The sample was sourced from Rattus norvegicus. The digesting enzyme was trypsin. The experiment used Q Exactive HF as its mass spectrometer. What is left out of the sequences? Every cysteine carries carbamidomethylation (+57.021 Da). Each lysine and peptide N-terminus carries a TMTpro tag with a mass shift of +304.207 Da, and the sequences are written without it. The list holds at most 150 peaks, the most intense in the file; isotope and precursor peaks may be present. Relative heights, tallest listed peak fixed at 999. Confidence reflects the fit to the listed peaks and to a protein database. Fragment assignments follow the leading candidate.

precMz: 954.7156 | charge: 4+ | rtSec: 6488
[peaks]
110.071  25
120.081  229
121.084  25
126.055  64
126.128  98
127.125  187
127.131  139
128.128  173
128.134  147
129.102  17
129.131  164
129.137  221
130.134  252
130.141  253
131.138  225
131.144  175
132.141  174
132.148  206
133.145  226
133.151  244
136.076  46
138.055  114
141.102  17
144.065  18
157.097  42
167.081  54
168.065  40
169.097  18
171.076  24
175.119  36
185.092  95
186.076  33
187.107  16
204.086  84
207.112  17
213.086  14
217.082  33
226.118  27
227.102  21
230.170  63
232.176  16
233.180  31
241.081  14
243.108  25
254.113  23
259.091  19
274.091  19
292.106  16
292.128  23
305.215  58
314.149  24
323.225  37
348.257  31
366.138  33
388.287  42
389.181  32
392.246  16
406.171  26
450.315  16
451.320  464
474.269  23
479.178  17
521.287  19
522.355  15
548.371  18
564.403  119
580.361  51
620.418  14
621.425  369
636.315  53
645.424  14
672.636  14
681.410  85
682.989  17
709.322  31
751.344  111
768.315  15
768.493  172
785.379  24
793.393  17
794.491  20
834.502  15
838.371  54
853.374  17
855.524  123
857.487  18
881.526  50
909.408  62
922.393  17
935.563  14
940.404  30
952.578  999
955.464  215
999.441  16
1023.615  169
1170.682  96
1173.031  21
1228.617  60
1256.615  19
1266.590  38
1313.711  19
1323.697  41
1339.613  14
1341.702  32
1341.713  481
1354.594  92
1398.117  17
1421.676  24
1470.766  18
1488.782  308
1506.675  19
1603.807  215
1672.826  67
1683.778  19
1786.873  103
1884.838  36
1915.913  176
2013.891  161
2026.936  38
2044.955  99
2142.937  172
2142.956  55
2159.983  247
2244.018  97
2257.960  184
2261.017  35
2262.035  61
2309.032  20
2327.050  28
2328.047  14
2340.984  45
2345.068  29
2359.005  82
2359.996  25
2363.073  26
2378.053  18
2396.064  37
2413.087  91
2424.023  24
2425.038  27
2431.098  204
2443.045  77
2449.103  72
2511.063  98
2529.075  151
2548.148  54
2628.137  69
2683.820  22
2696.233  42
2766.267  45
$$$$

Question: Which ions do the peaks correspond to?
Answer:
451.320 → y1
564.403 → y2
621.425 → y3
768.493 → y4
855.524 → y5
952.578 → y6
1023.615 → y7
1170.682 → y8
392.246 → b1
521.287 → b2
636.315 → b3
751.344 → b4
838.371 → b5
909.408 → b6
1341.713 → b7
1488.782 → b8
1603.807 → b9
1884.838 → b11
2013.891 → b12
2142.937 → b13
2257.960 → b14
2359.005 → b15
1323.697 → b7-H2O
1470.766 → b8-H2O
1672.826 → b10-H3PO4
1786.873 → b11-H3PO4
1915.913 → b12-H3PO4
2044.955 → b13-H3PO4
2159.983 → b14-H3PO4
2261.017 → b15-H3PO4
2340.984 → b15-H2O
2443.045 → b16-NH3
2449.103 → b17-H3PO4
2529.075 → b17-H2O
2628.137 → b18-H2O
2766.267 → b20-H3PO4
1313.711 → a7
141.102 → AP-CO internal
157.097 → PS-CO internal
167.081 → PS-H2O internal
169.097 → AP internal
185.092 → PS internal
187.107 → SV internal
217.082 → DT internal
241.081 → EE-H2O internal
259.091 → EE internal
292.128 → SFG internal
389.181 → PSFG internal
120.081 → imm F
305.215 → intact tag
126.128 → reporter
127.125 → reporter
127.131 → reporter
128.128 → reporter
128.134 → reporter
129.131 → reporter
129.137 → reporter
130.134 → reporter
130.141 → reporter
131.138 → reporter
131.144 → reporter
132.141 → reporter
132.148 → reporter
133.145 → reporter
133.151 → reporter
121.084 → imm F isotope
2262.035 → b15-H3PO4 isotope
2359.996 → b15 isotope

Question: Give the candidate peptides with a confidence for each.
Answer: SEDDSAKFDS(+79.97)NEEDTTSVFAPSFGLK
Match confidence: confident, 99%
Not ruled out: none found

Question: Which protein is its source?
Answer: DNA topoisomerase 2 (Top2b, A0A8I5Y7L4), residues 1444 to 1469.

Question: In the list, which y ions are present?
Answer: y1, y2, y3, y4, y5, y6, y7 and y8.

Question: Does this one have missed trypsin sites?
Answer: Missed after K7; count 1.